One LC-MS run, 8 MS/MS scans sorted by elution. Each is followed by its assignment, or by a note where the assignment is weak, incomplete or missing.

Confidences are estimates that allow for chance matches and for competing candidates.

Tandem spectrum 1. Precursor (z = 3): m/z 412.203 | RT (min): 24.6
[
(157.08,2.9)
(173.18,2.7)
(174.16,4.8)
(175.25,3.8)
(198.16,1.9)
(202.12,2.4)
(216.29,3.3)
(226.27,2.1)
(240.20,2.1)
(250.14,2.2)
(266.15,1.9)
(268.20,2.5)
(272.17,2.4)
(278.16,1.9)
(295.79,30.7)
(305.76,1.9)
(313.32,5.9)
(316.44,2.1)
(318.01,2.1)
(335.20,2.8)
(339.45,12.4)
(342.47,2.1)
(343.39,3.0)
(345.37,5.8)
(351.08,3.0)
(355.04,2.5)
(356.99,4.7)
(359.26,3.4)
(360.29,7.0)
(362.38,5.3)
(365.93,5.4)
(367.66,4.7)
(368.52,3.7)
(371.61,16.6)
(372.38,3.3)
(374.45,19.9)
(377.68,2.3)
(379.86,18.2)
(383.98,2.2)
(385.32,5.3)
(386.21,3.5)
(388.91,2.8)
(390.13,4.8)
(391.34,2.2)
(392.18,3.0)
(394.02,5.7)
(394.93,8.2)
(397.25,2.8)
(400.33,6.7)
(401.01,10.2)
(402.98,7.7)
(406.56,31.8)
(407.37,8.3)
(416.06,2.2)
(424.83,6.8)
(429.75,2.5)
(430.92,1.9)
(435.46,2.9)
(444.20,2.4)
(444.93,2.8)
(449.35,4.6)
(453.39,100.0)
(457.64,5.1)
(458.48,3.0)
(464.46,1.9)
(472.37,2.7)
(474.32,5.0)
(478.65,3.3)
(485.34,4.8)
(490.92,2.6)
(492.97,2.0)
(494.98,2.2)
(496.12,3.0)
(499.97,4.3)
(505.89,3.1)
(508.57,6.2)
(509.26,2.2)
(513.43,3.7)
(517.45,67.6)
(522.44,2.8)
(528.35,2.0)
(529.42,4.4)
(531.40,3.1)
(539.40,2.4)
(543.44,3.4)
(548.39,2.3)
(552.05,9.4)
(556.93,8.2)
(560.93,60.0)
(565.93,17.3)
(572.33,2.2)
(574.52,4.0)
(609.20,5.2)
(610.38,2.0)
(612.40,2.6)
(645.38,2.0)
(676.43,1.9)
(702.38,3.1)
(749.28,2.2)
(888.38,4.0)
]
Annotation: 202.12 is b2; 295.79 is y4^2+; 335.20 is y2; 339.45 is y8-H2O^3+; 374.45 is y9^3+; 406.56 is precursor-H2O^3+; 453.39 is y7^2+; 517.45 is y8^2+; 552.05 is y9-H2O^2+; 560.93 is y9^2+; 645.38 is b6
Shortlist: {"NSKGEEVRC(cam)R": "very high"}
Chemical formula: C47H83N19O18S
Backbone bonds with an ion: 5 of 9
Organism: Pogona vitticeps
Precursor neutral mass: 1233.587 Da

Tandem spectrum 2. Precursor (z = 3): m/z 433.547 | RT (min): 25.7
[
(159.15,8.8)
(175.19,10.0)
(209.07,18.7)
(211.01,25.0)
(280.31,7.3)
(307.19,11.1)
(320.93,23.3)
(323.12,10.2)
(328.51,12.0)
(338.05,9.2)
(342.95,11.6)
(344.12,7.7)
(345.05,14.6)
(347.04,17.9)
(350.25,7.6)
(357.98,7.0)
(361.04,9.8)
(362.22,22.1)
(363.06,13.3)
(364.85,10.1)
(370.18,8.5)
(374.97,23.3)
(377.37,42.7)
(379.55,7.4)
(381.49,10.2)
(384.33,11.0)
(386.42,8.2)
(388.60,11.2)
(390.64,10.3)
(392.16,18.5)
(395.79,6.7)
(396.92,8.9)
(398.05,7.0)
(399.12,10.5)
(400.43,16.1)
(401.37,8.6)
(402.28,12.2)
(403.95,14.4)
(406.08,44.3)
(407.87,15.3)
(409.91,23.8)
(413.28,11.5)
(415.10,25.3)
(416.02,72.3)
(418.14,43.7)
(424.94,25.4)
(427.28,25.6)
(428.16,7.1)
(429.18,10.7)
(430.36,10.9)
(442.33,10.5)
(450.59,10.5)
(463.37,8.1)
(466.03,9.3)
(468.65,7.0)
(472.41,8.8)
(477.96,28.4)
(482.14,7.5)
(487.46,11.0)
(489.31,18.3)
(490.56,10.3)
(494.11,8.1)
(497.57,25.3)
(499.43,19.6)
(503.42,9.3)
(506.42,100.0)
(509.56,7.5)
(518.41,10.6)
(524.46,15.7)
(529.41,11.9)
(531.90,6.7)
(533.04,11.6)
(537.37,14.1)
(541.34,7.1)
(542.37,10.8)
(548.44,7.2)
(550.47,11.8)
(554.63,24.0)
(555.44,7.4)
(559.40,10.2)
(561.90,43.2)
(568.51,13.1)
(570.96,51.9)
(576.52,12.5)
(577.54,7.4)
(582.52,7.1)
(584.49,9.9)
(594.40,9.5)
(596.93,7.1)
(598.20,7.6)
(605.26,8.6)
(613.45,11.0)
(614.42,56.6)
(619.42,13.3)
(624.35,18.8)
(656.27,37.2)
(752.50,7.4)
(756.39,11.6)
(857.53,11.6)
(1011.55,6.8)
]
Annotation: 159.15 is b2; 307.19 is y2; 345.05 is b4; 406.08 is y3; 429.18 is y7^2+; 442.33 is b5; 463.37 is y4; 477.96 is y8^2+; 506.42 is y9^2+; 561.90 is y10-H2O^2+; 570.96 is y10^2+; 614.42 is y11^2+; 619.42 is y5; 756.39 is y6; 857.53 is y7; 1011.55 is y9
Shortlist: {"ASEGPTHRGVC(cam)K": "very high"}
Chemical formula: C52H87N19O18S
Backbone bonds with an ion: 10 of 11
Organism: Pogona vitticeps
Precursor neutral mass: 1297.619 Da

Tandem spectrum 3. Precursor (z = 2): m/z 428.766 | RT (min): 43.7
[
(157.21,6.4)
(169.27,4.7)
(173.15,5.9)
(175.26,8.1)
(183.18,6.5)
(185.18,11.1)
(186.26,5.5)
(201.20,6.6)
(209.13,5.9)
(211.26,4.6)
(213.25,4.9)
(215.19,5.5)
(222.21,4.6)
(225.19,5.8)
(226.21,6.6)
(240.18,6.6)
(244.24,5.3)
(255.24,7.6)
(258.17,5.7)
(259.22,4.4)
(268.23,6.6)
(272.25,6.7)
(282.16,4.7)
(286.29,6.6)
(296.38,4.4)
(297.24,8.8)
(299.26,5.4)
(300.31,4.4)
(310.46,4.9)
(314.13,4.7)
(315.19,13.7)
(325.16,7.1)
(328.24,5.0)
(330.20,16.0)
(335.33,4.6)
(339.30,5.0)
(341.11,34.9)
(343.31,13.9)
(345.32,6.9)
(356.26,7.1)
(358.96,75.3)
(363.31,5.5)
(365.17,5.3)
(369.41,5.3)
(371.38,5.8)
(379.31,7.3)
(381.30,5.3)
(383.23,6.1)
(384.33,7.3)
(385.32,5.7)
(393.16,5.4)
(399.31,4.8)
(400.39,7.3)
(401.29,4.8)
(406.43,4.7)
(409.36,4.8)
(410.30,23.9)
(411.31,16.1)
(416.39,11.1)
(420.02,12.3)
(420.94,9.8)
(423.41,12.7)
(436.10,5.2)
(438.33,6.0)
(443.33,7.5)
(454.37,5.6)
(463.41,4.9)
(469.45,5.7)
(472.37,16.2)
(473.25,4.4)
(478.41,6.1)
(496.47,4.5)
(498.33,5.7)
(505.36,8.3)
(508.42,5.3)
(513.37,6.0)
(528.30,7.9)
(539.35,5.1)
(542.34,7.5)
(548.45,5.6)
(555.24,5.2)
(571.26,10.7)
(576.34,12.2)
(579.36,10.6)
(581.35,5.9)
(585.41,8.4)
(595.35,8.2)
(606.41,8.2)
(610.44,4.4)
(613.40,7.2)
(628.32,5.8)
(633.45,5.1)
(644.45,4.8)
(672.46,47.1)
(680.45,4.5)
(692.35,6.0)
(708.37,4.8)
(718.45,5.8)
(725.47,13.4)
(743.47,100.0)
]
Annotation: no assignments
Shortlist: no reliable match
Precursor neutral mass: 855.517 Da

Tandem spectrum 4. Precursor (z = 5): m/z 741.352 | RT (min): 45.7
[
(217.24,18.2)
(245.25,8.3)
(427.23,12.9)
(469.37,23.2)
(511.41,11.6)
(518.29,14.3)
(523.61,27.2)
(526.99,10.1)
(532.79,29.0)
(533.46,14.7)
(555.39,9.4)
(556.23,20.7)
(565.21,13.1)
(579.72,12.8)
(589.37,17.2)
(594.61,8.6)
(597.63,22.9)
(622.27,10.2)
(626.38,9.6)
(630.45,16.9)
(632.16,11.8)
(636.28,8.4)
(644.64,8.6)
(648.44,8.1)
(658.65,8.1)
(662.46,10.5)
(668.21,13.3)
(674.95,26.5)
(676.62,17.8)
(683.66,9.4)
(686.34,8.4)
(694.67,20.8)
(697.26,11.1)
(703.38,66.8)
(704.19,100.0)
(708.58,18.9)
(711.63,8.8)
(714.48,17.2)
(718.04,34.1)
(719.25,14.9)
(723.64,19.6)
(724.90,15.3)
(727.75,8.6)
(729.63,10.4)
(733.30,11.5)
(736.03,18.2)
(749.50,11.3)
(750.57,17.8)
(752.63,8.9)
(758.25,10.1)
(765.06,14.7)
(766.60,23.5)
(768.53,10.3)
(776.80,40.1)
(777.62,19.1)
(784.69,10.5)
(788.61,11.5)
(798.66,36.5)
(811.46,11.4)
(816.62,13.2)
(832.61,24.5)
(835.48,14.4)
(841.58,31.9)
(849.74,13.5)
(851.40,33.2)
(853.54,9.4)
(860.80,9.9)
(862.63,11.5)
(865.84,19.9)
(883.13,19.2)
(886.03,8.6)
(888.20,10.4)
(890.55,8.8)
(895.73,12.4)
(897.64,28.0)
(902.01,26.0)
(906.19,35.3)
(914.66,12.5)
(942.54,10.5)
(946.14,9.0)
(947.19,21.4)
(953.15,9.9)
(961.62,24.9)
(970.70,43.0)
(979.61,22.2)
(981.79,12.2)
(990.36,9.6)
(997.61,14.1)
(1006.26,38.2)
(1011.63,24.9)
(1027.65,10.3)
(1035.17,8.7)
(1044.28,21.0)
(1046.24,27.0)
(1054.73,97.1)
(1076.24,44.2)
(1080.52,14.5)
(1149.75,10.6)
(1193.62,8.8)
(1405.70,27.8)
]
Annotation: no assignments
Shortlist: not identified
Precursor neutral mass: 3701.724 Da

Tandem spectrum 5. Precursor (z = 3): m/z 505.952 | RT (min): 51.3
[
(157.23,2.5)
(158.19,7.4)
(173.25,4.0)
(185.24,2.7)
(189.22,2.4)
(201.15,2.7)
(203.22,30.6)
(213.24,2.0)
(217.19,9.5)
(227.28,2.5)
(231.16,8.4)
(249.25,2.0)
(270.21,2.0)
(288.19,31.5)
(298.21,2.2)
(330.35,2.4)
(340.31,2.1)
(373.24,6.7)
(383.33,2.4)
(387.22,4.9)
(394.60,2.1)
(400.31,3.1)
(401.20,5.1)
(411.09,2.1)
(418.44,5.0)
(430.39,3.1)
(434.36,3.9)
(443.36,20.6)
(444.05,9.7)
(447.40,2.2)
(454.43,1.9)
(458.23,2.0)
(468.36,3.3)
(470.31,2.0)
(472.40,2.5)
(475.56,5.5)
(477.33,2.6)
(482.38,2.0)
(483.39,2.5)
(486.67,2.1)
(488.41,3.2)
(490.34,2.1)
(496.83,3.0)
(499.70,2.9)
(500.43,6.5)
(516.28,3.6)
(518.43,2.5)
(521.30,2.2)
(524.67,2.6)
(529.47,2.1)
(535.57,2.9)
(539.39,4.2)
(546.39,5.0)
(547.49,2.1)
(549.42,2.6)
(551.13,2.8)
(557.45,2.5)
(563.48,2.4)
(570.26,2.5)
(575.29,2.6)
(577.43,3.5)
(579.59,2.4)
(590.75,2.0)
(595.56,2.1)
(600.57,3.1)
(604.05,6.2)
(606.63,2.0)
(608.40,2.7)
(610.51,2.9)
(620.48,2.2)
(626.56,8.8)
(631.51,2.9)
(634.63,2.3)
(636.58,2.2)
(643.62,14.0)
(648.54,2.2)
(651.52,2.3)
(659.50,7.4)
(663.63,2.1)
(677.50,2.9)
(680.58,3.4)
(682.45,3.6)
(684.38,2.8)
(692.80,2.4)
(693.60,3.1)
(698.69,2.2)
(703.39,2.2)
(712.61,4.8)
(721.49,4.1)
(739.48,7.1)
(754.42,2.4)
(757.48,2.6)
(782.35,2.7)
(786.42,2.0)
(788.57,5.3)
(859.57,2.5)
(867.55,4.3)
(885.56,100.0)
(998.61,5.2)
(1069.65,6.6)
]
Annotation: 203.22 is a2; 231.16 is b2; 443.36 is y8^2+; 546.39 is y5; 547.49 is y5 isotope; 643.62 is y12^2+; 659.50 is y6; 788.57 is y7; 885.56 is y8; 998.61 is y9; 1069.65 is y10
Shortlist: {"MVSEAIPELKASIK": "high"}
Chemical formula: C67H118N16O21S
Backbone bonds with an ion: 7 of 13
Organism: Pogona vitticeps
Precursor neutral mass: 1514.834 Da

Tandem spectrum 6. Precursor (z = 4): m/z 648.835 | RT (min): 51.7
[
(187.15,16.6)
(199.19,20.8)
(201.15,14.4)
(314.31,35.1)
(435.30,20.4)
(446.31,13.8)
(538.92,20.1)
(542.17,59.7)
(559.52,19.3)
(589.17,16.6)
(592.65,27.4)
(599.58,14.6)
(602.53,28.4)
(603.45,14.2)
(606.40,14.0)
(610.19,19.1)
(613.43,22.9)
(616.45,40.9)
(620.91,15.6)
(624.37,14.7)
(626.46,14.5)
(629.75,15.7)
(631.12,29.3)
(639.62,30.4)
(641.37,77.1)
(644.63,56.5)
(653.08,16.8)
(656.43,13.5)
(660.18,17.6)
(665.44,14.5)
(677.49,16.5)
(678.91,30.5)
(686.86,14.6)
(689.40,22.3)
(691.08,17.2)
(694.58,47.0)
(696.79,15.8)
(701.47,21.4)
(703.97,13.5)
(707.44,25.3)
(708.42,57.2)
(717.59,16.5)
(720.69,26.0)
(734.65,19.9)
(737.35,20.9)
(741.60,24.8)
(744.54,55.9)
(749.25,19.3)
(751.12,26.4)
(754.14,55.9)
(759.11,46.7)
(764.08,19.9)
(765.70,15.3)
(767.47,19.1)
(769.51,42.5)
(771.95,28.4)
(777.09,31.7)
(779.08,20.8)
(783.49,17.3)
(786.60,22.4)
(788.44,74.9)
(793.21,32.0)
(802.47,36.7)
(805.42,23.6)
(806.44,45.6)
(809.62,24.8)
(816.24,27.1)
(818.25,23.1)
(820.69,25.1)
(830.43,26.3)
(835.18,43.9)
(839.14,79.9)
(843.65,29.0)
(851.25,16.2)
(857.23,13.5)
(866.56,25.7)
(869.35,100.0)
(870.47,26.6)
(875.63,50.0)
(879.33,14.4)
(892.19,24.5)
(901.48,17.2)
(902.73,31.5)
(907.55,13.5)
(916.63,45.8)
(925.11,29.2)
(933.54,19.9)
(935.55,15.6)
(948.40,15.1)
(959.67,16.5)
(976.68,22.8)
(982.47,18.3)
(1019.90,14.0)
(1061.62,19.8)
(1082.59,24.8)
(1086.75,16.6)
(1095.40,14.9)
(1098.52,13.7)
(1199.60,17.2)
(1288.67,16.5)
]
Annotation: no assignments
Shortlist: no confident match
Precursor neutral mass: 2591.311 Da

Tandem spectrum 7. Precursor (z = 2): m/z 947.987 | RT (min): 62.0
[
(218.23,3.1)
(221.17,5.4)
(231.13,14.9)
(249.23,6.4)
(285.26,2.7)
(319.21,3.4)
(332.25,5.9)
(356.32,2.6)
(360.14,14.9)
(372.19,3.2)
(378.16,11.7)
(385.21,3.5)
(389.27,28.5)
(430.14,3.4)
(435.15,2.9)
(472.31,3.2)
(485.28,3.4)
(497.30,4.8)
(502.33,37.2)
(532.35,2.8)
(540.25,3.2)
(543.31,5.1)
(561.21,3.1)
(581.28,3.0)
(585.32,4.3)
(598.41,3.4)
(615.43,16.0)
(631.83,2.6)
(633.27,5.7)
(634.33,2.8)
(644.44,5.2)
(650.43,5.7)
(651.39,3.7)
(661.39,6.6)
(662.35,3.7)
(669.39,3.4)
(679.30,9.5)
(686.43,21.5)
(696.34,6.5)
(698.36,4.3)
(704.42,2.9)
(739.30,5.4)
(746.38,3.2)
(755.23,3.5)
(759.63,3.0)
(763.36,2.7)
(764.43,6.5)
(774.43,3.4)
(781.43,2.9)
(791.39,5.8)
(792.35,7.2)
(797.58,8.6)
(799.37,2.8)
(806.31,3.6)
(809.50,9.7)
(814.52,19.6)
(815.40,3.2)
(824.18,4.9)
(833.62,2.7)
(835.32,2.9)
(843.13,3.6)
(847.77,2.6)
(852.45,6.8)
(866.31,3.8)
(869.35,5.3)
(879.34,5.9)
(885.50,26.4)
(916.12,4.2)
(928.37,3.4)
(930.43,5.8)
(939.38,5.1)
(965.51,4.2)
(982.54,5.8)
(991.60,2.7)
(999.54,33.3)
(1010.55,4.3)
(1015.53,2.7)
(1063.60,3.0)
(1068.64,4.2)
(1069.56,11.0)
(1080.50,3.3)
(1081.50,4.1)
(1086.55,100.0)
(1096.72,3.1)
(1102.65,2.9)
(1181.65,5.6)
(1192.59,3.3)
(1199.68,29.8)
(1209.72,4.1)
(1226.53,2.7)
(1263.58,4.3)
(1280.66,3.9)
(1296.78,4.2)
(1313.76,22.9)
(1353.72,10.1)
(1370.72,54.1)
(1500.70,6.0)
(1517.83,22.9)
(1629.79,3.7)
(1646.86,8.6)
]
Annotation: no assignments
Shortlist: no confident match
Precursor neutral mass: 1893.959 Da

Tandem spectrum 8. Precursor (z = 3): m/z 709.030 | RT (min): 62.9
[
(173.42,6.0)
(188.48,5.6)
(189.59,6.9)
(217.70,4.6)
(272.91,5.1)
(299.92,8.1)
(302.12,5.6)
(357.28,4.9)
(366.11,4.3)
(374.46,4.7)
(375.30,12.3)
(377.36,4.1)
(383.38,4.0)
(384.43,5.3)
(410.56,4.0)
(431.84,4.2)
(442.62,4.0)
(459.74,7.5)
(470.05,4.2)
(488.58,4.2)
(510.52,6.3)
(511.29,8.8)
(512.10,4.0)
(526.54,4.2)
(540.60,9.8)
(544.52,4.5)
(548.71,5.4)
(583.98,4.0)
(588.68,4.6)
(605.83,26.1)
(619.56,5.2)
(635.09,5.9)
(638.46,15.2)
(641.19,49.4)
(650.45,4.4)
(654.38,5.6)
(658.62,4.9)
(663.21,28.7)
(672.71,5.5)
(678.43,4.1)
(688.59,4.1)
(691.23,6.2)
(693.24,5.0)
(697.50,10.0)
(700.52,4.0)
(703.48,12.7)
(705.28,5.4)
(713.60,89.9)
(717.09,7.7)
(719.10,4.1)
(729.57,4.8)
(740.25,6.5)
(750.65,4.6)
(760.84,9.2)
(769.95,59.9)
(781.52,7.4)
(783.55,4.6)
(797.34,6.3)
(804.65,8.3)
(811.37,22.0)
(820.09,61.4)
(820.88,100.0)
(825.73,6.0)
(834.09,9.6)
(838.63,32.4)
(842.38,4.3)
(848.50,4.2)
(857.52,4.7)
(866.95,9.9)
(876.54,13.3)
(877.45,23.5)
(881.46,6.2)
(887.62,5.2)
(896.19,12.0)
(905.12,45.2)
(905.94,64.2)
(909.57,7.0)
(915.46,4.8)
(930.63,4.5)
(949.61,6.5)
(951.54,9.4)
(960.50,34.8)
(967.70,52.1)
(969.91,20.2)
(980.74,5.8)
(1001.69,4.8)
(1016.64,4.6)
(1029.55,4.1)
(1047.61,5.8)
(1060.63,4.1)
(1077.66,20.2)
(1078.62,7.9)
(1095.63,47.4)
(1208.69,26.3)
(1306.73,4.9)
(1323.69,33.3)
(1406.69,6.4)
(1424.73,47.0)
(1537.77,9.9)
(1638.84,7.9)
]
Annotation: no assignments
Shortlist: not identified
Precursor neutral mass: 2124.068 Da

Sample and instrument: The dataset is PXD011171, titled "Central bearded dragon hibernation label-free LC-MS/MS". Sample source (organism): Pogona vitticeps. For digestion, trypsin was used. The instrument used was Orbitrap Fusion Lumos. Fragments were measured at unit resolution, so match them within 0.5 m/z.